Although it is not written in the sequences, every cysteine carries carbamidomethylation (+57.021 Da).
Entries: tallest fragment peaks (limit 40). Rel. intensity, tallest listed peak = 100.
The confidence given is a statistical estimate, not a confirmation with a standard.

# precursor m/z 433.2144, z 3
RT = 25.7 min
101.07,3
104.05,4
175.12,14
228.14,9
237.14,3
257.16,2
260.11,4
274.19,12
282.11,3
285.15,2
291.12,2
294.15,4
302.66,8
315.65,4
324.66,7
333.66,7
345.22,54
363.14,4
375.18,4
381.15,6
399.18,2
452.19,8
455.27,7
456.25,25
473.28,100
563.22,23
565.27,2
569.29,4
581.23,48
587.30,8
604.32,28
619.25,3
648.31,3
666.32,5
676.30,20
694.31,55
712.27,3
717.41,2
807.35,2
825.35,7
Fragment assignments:
- 101.07: imm. Q
- 104.05: imm. M
- 175.12: y1
- 237.14: y4++
- 257.16: y2-NH3
- 260.11: MQ internal
- 274.19: y2
- 282.11: b5-H2O++
- 291.12: b5++
- 294.15: y5-NH3++
- 302.66: y5++
- 345.22: y3
- 363.14: b3-H2O
- 381.15: b3
- 452.19: b4
- 455.27: y4-H2O
- 456.25: y4-NH3
- 473.28: y4
- 563.22: b5-H2O
- 581.23: b5
- 587.30: y5-NH3
- 604.32: y5
- 666.32: a6
- 676.30: b6-H2O
- 694.31: b6
- 717.41: y6
- 807.35: b7-H2O
- 825.35: b7
ID: ENHAEIMQAVR
Estimated probability: 99%
Modifications: none
Formula: C53H88N18O18S
Calculated mass: 1296.6245 Da
Error: -2.4 ppm
Explained intensity: 90%
Bonds covered: 8 of 10
Measured neutral mass: 1296.621 Da
Order taken from the database: E1-H3

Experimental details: The sample: run type: standard. The peptide ions were fragmented by HCD. Origin: chemical peptide synthesis.